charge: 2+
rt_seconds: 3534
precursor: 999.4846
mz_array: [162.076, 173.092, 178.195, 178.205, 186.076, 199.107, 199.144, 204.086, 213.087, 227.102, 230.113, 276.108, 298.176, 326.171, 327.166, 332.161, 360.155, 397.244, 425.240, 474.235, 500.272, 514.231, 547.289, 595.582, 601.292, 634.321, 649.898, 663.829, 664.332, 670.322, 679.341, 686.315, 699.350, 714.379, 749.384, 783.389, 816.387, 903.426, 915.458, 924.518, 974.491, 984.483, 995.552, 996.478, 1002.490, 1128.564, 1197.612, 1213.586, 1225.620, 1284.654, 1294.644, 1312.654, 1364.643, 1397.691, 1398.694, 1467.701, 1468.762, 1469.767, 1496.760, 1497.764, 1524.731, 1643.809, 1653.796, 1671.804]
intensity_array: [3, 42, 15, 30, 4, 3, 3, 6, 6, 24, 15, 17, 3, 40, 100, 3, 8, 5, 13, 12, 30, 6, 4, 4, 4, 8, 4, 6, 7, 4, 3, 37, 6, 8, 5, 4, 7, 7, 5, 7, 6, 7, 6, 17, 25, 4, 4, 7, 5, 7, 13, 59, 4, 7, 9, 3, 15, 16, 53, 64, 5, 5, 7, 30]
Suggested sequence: SPPGPPTPGDVPGGVPDFPGPG
Probability: 0.90
Modified residues: none; Molecular formula: C91H132N22O29; Monoisotopic mass: 1996.9531 Da; Cleavages seen: 9 of 21; From protein: Uncharacterized protein (LOC112275091, A0A2K1IN77); Protein positions: 360-381; Species: Physcomitrium patens; Precursor neutral mass: 1996.955 Da; Residues whose order the peaks leave open: S1-T7, P8-D10, P12-G14, P16-D17, P21-G22
Assignments: y2 = 173.092; internal-PT = 199.107; internal-PD = 213.087; y3 = 230.113; y4 = 327.166; internal-PDF = 360.155; y5 = 474.235; internal-PDFPG = 514.231; internal-PPGPPT = 547.289; b7 = 634.321; y7 = 686.315; b10 = 903.426; a11 = 974.491; b11-18 = 984.483; y11 = 996.478; b11 = 1002.490; b14 = 1213.586; a15 = 1284.654; b15-18 = 1294.644; b15 = 1312.654; y15 = 1364.643; b17 = 1524.731; a18 = 1643.809; b18-18 = 1653.796; b18 = 1671.804
Probable second peptide in the scan: SREVELPIASDEAVPEVVG/2 at m/z 998.52, with y5 = 500.272; b5 = 601.292; b6 = 714.379; b8 = 924.518; b9 = 995.552; b11 = 1197.612; b13 = 1397.691; b14 = 1496.760

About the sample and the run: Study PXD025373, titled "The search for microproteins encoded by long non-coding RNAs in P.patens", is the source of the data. This one is from Physcomitrium patens. Conditions of this sample: material: gametophore; extract: endogenous peptides. Protease treatment was omitted before the peptides were measured. Which instrument and fragmentation? Q Exactive HF and HCD.